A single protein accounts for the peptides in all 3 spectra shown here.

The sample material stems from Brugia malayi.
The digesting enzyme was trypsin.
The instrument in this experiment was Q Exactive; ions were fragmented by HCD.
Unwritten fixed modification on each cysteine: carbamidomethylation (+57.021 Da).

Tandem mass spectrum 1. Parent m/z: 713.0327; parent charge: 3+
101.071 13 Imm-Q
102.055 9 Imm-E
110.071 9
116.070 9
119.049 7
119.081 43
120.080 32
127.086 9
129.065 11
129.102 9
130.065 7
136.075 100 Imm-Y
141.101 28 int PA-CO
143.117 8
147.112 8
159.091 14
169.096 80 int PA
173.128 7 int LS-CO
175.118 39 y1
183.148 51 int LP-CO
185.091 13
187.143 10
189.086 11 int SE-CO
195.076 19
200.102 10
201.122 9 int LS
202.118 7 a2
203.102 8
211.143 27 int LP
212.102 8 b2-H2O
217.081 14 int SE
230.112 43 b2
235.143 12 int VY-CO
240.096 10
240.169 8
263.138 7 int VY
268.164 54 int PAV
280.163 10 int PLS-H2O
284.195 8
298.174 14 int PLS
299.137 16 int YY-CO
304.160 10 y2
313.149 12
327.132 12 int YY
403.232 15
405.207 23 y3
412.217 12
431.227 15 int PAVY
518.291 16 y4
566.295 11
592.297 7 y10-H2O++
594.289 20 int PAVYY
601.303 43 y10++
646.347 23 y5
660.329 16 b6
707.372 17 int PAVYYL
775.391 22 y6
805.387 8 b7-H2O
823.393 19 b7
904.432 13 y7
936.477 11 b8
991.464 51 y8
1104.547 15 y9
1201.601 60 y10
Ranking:
#1 TQPAVYYLPLSEEQITER [near certain]

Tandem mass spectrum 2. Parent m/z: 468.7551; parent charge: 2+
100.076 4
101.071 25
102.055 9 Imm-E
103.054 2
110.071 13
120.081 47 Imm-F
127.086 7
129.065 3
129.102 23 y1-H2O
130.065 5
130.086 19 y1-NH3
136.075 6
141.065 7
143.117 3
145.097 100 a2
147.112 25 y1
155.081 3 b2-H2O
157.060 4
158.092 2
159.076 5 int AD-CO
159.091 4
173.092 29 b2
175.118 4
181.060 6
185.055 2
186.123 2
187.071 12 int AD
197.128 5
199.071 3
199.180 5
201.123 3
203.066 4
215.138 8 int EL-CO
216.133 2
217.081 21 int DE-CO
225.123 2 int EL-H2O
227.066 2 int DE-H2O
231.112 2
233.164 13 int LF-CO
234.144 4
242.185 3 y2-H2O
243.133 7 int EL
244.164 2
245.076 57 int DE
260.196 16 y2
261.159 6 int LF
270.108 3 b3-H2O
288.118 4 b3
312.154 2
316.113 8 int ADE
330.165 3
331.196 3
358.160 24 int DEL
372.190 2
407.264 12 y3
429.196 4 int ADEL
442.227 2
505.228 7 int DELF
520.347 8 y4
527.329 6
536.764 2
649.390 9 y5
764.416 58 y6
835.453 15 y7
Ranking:
#1 TADELFLK [near certain]

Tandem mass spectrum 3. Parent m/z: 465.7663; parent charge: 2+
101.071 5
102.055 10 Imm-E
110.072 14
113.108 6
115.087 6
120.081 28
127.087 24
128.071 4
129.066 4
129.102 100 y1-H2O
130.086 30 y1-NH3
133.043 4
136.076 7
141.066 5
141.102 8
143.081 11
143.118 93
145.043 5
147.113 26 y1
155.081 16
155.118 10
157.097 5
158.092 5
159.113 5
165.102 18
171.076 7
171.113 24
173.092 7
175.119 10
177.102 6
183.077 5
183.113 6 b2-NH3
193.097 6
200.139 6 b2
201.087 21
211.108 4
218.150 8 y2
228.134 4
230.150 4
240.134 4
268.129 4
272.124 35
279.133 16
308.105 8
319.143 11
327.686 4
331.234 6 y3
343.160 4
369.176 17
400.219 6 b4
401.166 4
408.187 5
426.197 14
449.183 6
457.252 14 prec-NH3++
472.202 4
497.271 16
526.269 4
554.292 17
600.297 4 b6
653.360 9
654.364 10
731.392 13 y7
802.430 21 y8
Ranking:
#1 KAAEAELAK [near certain]

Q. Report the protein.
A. BMA-ACIN-1, isoform a (bma-acin-1, A0A1I9G7E2).

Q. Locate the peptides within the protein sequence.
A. TADELFLK (671-678), TQPAVYYLPLSEEQITER (681-698), KAAEAELAK (702-710).

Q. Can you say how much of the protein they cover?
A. 35 out of 778 residues (4%).